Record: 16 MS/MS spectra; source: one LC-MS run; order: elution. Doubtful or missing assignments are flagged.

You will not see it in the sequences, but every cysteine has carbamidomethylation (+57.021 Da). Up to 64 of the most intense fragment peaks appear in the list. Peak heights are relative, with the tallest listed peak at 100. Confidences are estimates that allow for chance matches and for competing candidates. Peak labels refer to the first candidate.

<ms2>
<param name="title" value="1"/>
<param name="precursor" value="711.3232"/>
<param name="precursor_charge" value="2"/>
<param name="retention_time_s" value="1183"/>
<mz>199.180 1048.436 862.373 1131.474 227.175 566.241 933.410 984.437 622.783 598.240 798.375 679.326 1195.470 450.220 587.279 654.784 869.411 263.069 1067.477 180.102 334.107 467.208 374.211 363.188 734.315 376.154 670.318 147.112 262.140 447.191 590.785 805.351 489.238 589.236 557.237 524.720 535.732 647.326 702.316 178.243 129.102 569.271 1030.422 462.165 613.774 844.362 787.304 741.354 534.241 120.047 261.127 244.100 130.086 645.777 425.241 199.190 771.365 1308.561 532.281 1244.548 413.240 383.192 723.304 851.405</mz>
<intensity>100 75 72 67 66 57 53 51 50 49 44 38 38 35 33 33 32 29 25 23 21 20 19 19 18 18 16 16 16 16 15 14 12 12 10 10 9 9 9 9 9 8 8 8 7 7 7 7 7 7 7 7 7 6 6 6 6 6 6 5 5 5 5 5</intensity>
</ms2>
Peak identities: 147.11 -> y1+ +K, 262.14 -> y2+ +D, 363.19 -> y3+ +T, 450.22 -> y4+ +S, 587.28 -> y5+ +H, 734.32 -> y6+ +M[Oxidation], 805.35 -> y7+ +A, 862.37 -> y8+ +G, 933.41 -> y9+ +A, 467.21 -> y9++, 1048.44 -> y10+ +D, 524.72 -> y10++, 1195.47 -> y11+ +M[Oxidation], 598.24 -> y11++, 1308.56 -> y12+ +L, 654.78 -> y12++, 227.18 -> b2+ +IL, 374.21 -> b3+ +M[Oxidation], 489.24 -> b4+ +D, 129.10 -> y1-H2O+, 130.09 -> y1-NH3+, 569.27 -> y5-H2O+, 741.35 -> y7-CH4SO+, 798.38 -> y8-CH4SO+, 844.36 -> y8-H2O+, 869.41 -> y9-CH4SO+, 984.44 -> y10-CH4SO+, 1030.42 -> y10-H2O+, 1131.47 -> y11-CH4SO+, 566.24 -> y11-CH4SO++, 589.24 -> y11-H2O++, 622.78 -> y12-CH4SO++, 645.78 -> y12-H2O++, 425.24 -> b4-CH4SO+, 670.32 -> b7-H2O+, 199.18 -> a2+, 679.33 -> p-CH4SO++, 702.32 -> p-H2O++, 261.13 -> int LM[Oxidation], 263.07 -> int M[Oxidation]D, 334.11 -> int M[Oxidation]DA, 376.15 -> int LM[Oxidation]D, 447.19 -> int LM[Oxidation]DA
Proposed peptides:
  ILM[Oxidation]DAGAM[Oxidation]HSTDK [0.99]
Calculated monoisotopic mass: 1420.6327 Da

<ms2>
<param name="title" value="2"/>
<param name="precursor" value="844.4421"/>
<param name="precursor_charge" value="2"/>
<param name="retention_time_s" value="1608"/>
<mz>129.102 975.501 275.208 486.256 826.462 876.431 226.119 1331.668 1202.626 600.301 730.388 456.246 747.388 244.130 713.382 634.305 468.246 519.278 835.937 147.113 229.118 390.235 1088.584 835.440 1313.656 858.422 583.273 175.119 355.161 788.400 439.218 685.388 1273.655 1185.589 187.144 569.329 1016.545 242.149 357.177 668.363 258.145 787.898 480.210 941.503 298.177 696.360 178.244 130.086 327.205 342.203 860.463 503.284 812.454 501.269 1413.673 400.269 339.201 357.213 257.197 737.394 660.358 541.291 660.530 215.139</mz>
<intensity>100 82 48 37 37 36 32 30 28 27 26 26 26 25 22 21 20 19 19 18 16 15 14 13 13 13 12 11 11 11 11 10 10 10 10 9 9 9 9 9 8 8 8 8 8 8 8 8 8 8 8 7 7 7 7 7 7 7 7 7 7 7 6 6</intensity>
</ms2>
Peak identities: 147.11 -> y1+ +K, 275.21 -> y2+ +K, 390.24 -> y3+ +D, 519.28 -> y4+ +E, 634.31 -> y5+ +D, 747.39 -> y6+ +L, 876.43 -> y7+ +E, 975.50 -> y8+ +V, 1088.58 -> y9+ +I, 1202.63 -> y10+ +N, 1331.67 -> y11+ +E, 730.39 -> y12++ +K, 787.90 -> y13++ +D, 229.12 -> b2+ +LD, 357.21 -> b3+ +K, 486.26 -> b4+ +E, 600.30 -> b5+ +N, 713.38 -> b6+ +I, 812.45 -> b7+ +V, 941.50 -> b8+ +E, 1413.67 -> b12+, 129.10 -> y1-H2O+, 130.09 -> y1-NH3+, 257.20 -> y2-H2O+, 501.27 -> y4-H2O+, 858.42 -> y7-H2O+, 1313.66 -> y11-H2O+, 339.20 -> b3-H2O+, 468.25 -> b4-H2O+, 583.27 -> b5-NH3+, 696.36 -> b6-NH3+, 685.39 -> a6+, 835.44 -> p-H2O++, 244.13 -> int DK, 258.15 -> int KE, 327.21 -> int NIV, 342.20 -> int IVE, 357.18 -> int ENI, 456.25 -> int ENIV, 788.40 -> y13++ iso1, 835.94 -> p-H2O++ iso1
Proposed peptides:
  LDKENIVELDEDKK [0.99]
Calculated monoisotopic mass: 1686.8676 Da

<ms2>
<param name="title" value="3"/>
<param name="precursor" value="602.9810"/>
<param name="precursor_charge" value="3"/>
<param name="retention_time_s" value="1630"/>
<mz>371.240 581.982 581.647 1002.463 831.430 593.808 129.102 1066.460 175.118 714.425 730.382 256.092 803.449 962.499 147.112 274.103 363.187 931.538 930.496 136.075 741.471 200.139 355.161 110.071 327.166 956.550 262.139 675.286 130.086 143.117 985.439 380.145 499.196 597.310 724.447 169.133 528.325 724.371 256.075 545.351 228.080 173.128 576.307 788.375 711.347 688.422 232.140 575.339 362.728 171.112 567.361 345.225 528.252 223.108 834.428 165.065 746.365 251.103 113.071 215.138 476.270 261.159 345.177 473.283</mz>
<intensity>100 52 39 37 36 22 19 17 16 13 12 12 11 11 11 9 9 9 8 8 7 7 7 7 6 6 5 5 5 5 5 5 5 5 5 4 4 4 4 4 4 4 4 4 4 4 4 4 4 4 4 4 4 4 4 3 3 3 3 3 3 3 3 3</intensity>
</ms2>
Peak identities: 175.12 -> y1+ +R, 545.35 -> y4+ +TIR, 741.47 -> y6+ +PV, 371.24 -> y6++, 528.25 -> b5+, 675.29 -> b6+ +M[Oxidation], 788.38 -> b7+ +I, 1066.46 -> b9+ +YD, 528.33 -> y4-NH3+, 724.45 -> y6-NH3+, 362.73 -> y6-NH3++, 724.37 -> b7-CH4SO+, 1002.46 -> b9-CH4SO+, 581.65 -> p-CH4SO+++, 597.31 -> p-NH3+++, 567.36 -> int PVTIR, 136.08 -> imm. Y, 581.98 -> p-CH4SO+++ iso1
Proposed peptides:
  RAENGM[Oxidation]IYDPVTIRR [0.90]
Calculated monoisotopic mass: 1805.9207 Da

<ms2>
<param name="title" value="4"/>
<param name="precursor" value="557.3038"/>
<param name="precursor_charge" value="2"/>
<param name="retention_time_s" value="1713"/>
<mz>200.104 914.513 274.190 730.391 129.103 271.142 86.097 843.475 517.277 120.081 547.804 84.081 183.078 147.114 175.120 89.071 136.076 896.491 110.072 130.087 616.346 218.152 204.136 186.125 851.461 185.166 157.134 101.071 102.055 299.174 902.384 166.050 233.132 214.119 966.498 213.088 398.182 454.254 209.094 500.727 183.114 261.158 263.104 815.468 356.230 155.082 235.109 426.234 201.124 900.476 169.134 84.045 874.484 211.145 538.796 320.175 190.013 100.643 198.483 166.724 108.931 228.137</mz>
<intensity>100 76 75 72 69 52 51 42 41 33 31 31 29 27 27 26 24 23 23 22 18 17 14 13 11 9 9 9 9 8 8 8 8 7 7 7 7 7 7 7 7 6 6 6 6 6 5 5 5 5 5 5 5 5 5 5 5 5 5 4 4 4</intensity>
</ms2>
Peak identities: 175.12 -> y1+ +R, 274.19 -> y2+ +V, 517.28 -> y5+ +GAD, 616.35 -> y6+ +V, 730.39 -> y7+ +N, 843.48 -> y8+ +I, 914.51 -> y9+ +A, 200.10 -> b2+ +AQ, 271.14 -> b3+ +A, 183.08 -> b2-NH3+, 186.13 -> int NV-CO, 214.12 -> int NV, 228.14 -> int IN, 299.17 -> int AIN, 84.05 -> imm. Q-NH3, 86.10 -> imm. L/I, 101.07 -> imm. Q
Proposed peptides:
  AQAINVGADVR [0.99]
Calculated monoisotopic mass: 1112.5938 Da

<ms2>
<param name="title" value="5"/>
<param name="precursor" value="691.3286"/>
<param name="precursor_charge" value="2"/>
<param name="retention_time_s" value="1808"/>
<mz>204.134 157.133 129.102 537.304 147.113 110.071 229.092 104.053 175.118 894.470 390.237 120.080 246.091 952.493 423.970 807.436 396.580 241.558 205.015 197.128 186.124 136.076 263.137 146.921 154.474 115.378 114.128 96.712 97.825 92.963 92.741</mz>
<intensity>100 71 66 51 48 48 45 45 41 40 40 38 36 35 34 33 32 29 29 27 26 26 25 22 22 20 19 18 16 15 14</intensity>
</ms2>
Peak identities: 147.11 -> y1+ +K, 204.13 -> y2+ +G, 390.24 -> y4+ +SV, 537.30 -> y5+ +F, 807.44 -> y9+, 894.47 -> y10+ +S, 246.09 -> b2+ +MN, 129.10 -> y1-H2O+, 186.12 -> y2-H2O+, 229.09 -> int NGG, 104.05 -> imm. M, 120.08 -> imm. F
Proposed peptides:
  MNGGAGSGGGVFSVGK [0.90]
Calculated monoisotopic mass: 1380.6456 Da

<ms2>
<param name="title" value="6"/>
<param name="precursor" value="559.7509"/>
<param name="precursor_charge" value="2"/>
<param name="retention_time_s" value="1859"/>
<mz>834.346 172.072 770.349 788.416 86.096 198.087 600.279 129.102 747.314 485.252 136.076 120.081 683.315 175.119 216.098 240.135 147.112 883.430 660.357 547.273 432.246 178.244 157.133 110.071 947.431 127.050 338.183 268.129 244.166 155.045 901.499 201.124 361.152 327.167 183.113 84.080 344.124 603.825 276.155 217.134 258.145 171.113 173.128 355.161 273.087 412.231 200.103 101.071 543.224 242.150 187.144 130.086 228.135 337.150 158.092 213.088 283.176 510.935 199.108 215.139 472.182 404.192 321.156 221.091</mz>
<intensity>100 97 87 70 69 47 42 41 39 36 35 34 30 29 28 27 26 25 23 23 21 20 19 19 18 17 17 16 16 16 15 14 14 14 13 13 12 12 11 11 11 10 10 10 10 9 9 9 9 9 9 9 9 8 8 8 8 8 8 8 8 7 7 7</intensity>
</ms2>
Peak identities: 175.12 -> y1+ +R, 338.18 -> y2+ +Y, 485.25 -> y3+ +F, 600.28 -> y4+ +D, 747.31 -> y5+ +M[Oxidation], 834.35 -> y6+ +S, 947.43 -> y7+ +L, 172.07 -> b2+ +GN, 158.09 -> y1-NH3+, 321.16 -> y2-NH3+, 683.32 -> y5-CH4SO+, 770.35 -> y6-CH4SO+, 883.43 -> y7-CH4SO+, 155.05 -> b2-NH3+, 268.13 -> b3-NH3+, 355.16 -> b4-NH3+, 173.13 -> int LS-CO, 183.11 -> int LS-H2O, 201.12 -> int LS, 228.14 -> int NL, 86.10 -> imm. L/I, 120.08 -> imm. F, 136.08 -> imm. Y
Proposed peptides:
  GNLSM[Oxidation]DFYR [0.99]
Calculated monoisotopic mass: 1117.4862 Da

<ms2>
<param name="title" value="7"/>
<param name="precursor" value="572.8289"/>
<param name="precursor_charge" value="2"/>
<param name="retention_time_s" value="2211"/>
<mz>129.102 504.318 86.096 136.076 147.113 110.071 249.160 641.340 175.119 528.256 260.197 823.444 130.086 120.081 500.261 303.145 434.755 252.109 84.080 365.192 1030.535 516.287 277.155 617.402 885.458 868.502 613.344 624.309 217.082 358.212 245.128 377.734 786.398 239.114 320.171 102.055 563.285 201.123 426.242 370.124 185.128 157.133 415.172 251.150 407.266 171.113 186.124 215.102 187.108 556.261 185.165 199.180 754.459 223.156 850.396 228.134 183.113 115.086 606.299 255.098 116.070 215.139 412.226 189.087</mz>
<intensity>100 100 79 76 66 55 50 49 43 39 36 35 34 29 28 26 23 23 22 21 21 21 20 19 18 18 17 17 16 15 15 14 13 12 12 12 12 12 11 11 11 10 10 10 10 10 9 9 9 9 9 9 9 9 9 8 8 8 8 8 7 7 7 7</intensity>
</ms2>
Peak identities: 147.11 -> y1+ +K, 260.20 -> y2+ +L, 407.27 -> y3+ +F, 504.32 -> y4+ +P, 617.40 -> y5+ +I, 754.46 -> y6+ +H, 377.73 -> y6++, 868.50 -> y7+ +N, 434.76 -> y7++, 516.29 -> y8++ +Y, 277.16 -> b2+ +LY, 528.26 -> b4+ +NH, 641.34 -> b5+ +I, 885.46 -> b7+ +PF, 129.10 -> y1-H2O+, 130.09 -> y1-NH3+, 426.24 -> y7-NH3++, 624.31 -> b5-NH3+, 249.16 -> a2+, 500.26 -> a4+, 613.34 -> a5+, 223.16 -> int HI-CO, 245.13 -> int PF, 251.15 -> int HI, 252.11 -> int NH, 358.21 -> int IPF, 365.19 -> int NHI, 415.17 -> int YNH, 84.08 -> imm. K-NH3, 86.10 -> imm. L/I, 110.07 -> imm. H, 120.08 -> imm. F, 136.08 -> imm. Y
Proposed peptides:
  LYNHIPFLK [0.99]
Calculated monoisotopic mass: 1143.6441 Da

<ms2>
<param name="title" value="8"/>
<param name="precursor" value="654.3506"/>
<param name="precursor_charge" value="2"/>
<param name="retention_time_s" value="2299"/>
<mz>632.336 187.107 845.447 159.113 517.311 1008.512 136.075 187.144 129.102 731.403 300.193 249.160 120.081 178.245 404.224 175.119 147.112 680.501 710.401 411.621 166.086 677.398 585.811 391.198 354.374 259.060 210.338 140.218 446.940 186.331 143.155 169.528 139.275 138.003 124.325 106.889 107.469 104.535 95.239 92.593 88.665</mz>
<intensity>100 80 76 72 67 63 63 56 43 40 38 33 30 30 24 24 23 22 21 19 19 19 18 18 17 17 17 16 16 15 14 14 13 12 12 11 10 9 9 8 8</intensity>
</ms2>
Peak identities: 175.12 -> y1+ +R, 404.22 -> y4+ +ATG, 517.31 -> y5+ +L, 632.34 -> y6+ +D, 731.40 -> y7+ +V, 845.45 -> y8+ +N, 1008.51 -> y9+ +Y, 187.11 -> b2+ +SV, 300.19 -> b3+ +L, 159.11 -> a2+, 391.20 -> int LYN, 136.08 -> imm. Y
Proposed peptides:
  SVLYNVDLATGR [0.99]
Calculated monoisotopic mass: 1306.6881 Da

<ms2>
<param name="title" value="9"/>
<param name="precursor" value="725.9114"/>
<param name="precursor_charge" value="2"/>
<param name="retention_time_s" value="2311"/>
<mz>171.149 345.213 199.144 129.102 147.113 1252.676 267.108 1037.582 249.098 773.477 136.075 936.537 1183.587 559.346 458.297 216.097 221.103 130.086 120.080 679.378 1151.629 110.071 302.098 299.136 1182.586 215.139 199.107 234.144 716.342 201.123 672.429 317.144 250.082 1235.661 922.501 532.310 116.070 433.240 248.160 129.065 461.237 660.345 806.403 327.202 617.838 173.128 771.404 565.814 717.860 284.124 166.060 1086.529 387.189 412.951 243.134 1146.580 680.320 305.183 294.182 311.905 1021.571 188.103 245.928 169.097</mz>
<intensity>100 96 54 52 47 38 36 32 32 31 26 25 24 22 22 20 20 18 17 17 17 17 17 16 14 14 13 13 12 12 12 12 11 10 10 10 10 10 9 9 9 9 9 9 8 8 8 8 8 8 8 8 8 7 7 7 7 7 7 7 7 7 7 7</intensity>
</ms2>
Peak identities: 147.11 -> y1+ +K, 248.16 -> y2+ +T, 345.21 -> y3+ +P, 458.30 -> y4+ +L, 559.35 -> y5+ +T, 672.43 -> y6+ +L, 773.48 -> y7+ +T, 936.54 -> y8+ +Y, 1037.58 -> y9+ +T, 1151.63 -> y10+ +N, 1252.68 -> y11+ +T, 199.14 -> b2+ +VV, 129.10 -> y1-H2O+, 130.09 -> y1-NH3+, 327.20 -> y3-H2O+, 1235.66 -> y11-NH3+, 617.84 -> y11-H2O++, 171.15 -> a2+, 173.13 -> int VT-CO, 188.10 -> int TN-CO, 199.11 -> int PT, 201.12 -> int VT, 215.14 -> int TL, 216.10 -> int TN, 299.14 -> int TNT-H2O, 317.14 -> int TNT, 136.08 -> imm. Y
Proposed peptides:
  VVTNTYTLTLPTK [0.99]
Calculated monoisotopic mass: 1449.8079 Da

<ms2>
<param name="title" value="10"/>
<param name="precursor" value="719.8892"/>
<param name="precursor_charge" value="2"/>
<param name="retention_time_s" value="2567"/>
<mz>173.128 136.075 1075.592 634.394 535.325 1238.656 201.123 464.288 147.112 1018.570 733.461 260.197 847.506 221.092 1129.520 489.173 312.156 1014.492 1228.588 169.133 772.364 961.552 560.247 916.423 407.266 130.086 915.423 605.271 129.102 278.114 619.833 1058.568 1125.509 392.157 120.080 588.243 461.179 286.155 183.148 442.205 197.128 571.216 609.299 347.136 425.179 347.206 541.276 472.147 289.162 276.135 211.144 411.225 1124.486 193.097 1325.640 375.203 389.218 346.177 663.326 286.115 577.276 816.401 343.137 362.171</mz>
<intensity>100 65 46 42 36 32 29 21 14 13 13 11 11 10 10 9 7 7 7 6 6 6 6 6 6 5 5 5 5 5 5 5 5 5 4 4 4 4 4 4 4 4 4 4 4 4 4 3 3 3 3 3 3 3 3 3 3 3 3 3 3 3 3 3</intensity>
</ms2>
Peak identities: 147.11 -> y1+ +K, 260.20 -> y2+ +I, 407.27 -> y3+ +F, 464.29 -> y4+ +G, 535.33 -> y5+ +A, 634.39 -> y6+ +V, 733.46 -> y7+ +V, 847.51 -> y8+ +N, 961.55 -> y9+ +N, 1018.57 -> y10+ +G, 1075.59 -> y11+ +G, 1238.66 -> y12+ +Y, 619.83 -> y12++, 201.12 -> b2+ +SI, 129.10 -> y1-H2O+, 130.09 -> y1-NH3+, 1058.57 -> y11-NH3+, 346.18 -> b3-H2O+, 173.13 -> a2+, 193.10 -> int YG-CO, 221.09 -> int YG, 276.14 -> int AGF, 278.11 -> int YGG, 286.12 -> int GNN, 343.14 -> int GGNN, 375.20 -> int VAGF, 389.22 -> int AGFI, 392.16 -> int YGGN, 120.08 -> imm. F, 136.08 -> imm. Y
Proposed peptides:
  SIYGGNNVVAGFIK [0.99]
Calculated monoisotopic mass: 1437.7616 Da

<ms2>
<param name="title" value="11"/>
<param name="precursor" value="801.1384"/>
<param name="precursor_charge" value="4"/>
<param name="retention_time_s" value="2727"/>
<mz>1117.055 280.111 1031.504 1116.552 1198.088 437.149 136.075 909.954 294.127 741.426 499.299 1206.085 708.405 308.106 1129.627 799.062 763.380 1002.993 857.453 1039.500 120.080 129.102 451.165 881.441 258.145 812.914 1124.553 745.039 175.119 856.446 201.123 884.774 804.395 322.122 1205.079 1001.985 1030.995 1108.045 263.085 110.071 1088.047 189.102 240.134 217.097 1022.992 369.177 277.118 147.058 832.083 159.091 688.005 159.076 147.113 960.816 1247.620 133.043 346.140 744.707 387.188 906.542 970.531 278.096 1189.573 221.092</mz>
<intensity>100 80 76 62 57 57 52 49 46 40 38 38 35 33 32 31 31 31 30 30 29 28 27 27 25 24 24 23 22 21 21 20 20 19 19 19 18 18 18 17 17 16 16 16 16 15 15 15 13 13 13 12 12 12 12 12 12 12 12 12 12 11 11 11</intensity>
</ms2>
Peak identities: 147.11 -> y1+ +K, 1129.63 -> y9+, 258.15 -> b2+ +KE, 857.45 -> b7+, 970.53 -> b8+ +I, 129.10 -> y1-H2O+, 240.13 -> b2-H2O+, 120.08 -> imm. F, 159.09 -> imm. W
Proposed peptides:
  KEFPINQIPNDWEGM[Oxidation]DAAPESLEIWKK [0.60]

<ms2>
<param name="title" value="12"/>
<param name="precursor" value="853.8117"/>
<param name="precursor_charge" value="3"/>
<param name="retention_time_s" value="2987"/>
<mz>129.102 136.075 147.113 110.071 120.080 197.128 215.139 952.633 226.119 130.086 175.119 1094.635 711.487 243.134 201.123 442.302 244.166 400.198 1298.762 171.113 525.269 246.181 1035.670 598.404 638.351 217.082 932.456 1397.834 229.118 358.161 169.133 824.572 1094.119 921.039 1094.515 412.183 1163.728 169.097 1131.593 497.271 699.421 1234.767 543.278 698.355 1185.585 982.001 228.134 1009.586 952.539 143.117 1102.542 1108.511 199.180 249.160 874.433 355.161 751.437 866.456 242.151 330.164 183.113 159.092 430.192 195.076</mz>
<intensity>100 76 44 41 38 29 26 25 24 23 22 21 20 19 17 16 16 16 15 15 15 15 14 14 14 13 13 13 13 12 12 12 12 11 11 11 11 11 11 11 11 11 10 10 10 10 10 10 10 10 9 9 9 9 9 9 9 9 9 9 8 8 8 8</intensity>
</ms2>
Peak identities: 147.11 -> y1+ +K, 246.18 -> y2+ +V, 442.30 -> y4+ +PV, 598.40 -> y5+ +R, 711.49 -> y6+ +L, 824.57 -> y7+ +L, 952.63 -> y8+ +Q, 1298.76 -> y11+ +AQM[Oxidation], 952.54 -> y16++, 430.19 -> b4+, 543.28 -> b5+ +L, 129.10 -> y1-H2O+, 130.09 -> y1-NH3+, 1035.67 -> y9-CH4SO+, 1163.73 -> y10-CH4SO+, 1234.77 -> y11-CH4SO+, 1397.83 -> y12-CH4SO+, 355.16 -> b3-H2O+, 412.18 -> b4-H2O+, 525.27 -> b5-H2O+, 638.35 -> b6-H2O+, 751.44 -> b7-H2O+, 866.46 -> b8-H2O+, 217.08 -> a2+, 330.16 -> int LDT, 136.08 -> imm. Y
Proposed peptides:
  EDKGLLLDTLYAQM[Oxidation]QLLRPVVK [0.99]
Calculated monoisotopic mass: 2558.4142 Da

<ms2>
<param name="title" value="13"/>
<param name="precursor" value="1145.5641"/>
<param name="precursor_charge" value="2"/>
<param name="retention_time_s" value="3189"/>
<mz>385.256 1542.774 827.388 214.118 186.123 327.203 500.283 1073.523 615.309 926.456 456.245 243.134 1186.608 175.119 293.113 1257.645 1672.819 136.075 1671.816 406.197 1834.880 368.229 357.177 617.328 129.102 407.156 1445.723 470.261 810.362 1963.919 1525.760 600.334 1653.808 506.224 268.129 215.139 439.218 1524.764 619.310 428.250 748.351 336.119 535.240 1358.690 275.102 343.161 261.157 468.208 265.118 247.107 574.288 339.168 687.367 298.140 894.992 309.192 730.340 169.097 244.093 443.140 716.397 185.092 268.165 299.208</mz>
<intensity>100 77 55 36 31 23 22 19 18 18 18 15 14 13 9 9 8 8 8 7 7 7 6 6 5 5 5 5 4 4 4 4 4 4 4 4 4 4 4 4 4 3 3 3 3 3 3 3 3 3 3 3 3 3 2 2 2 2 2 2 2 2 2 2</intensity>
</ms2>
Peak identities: 175.12 -> y1+ +R, 385.26 -> y3+ +PL, 500.28 -> y4+ +D, 615.31 -> y5+ +D, 730.34 -> y6+ +D, 827.39 -> y7+ +P, 926.46 -> y8+ +V, 1073.52 -> y9+ +F, 1186.61 -> y10+ +L, 1257.65 -> y11+ +A, 1358.69 -> y12+ +T, 1445.72 -> y13+ +S, 1542.77 -> y14+ +P, 1671.82 -> y15+ +E, 1834.88 -> y16+ +Y, 1963.92 -> y17+ +E, 214.12 -> b2+ +NV, 327.20 -> b3+ +L, 456.25 -> b4+ +E, 619.31 -> b5+ +Y, 748.35 -> b6+ +E, 368.23 -> y3-NH3+, 810.36 -> y7-NH3+, 1524.76 -> y14-H2O+, 1525.76 -> y14-NH3+, 1653.81 -> y15-H2O+, 309.19 -> b3-H2O+, 439.22 -> b4-NH3+, 186.12 -> a2+, 299.21 -> a3+, 428.25 -> a4+, 185.09 -> int PS, 215.14 -> int LE-CO, 243.13 -> int LE, 261.16 -> int LF, 265.12 -> int EY-CO, 275.10 -> int EY-H2O, 293.11 -> int EY, 357.18 -> int PSTA, 406.20 -> int LEY, 443.14 -> int PDDD, 470.26 -> int PSTAL, 535.24 -> int LEYE, 617.33 -> int PSTALF, 136.08 -> imm. Y, 1672.82 -> y15+ iso1
Proposed peptides:
  NVLEYEPSTALFVPDDDPLR [0.99]
Calculated monoisotopic mass: 2289.1165 Da

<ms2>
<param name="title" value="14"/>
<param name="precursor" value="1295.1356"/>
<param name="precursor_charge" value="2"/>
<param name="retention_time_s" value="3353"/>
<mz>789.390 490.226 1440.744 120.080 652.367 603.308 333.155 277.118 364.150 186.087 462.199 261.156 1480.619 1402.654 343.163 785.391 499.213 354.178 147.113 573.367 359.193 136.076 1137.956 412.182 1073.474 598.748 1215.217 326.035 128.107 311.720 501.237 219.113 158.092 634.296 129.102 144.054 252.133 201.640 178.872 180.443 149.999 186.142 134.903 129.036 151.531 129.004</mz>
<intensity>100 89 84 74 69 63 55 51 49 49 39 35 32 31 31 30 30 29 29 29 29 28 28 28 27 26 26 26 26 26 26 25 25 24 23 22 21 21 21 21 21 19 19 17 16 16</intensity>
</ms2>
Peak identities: 147.11 -> y1+ +K, 261.16 -> y2+ +N, 490.23 -> y4+ +ND, 603.31 -> y5+ +L, 789.39 -> y6+ +W, 1440.74 -> y12+, 186.09 -> b2+ +NA, 333.16 -> b3+ +F, 462.20 -> b4+ +E, 129.10 -> y1-H2O+, 158.09 -> a2+, 343.16 -> int LDN, 354.18 -> int NAPA, 364.15 -> int FES, 652.37 -> int PALEQL, 120.08 -> imm. F
Proposed peptides:
  NAFESVSLDNAPALEQLWLNDNK selected as M+1 [0.75]
  NAFESVSLDDAPALEQLWLNDNK [0.15]
Different peptides fit this precursor.

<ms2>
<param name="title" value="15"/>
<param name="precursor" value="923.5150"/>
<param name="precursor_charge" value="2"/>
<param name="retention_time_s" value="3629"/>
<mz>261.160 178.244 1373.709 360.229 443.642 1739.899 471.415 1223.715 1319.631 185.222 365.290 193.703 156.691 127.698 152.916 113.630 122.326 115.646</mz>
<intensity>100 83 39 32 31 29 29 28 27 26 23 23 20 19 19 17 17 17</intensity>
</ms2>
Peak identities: 1373.71 -> y12+, 261.16 -> b2+ +LF, 360.23 -> b3+ +V
Proposed peptides:
  LFVLPDITTELSQLEK [0.60]

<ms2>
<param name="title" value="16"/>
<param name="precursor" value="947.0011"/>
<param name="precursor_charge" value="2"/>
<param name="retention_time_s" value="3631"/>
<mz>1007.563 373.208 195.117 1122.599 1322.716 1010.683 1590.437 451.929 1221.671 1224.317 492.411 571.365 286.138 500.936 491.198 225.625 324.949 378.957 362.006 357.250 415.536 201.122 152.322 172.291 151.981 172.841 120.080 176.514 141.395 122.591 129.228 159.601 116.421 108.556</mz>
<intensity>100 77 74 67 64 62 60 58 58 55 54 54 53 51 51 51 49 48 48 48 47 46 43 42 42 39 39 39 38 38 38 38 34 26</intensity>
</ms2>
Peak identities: 1007.56 -> y9+, 1122.60 -> y10+ +D, 1221.67 -> y11+ +V, 1322.72 -> y12+ +T, 286.14 -> b3+ +GEV, 120.08 -> imm. F
Proposed peptides:
  GEVVWTVDPTAVIFFGR [0.90]
Calculated monoisotopic mass: 1891.9832 Da

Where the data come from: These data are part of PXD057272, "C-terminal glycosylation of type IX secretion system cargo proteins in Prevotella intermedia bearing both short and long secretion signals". organism=Prevotella intermedia ATCC 25611 = DSM 20706. Sample details: strain: ATCC 25611; medium: brain-heart infusion and tryptic soy broth with hemin, vitamin K and cysteine; time: 24 h growth. Cleaved with trypsin. Measured on Orbitrap Fusion Lumos.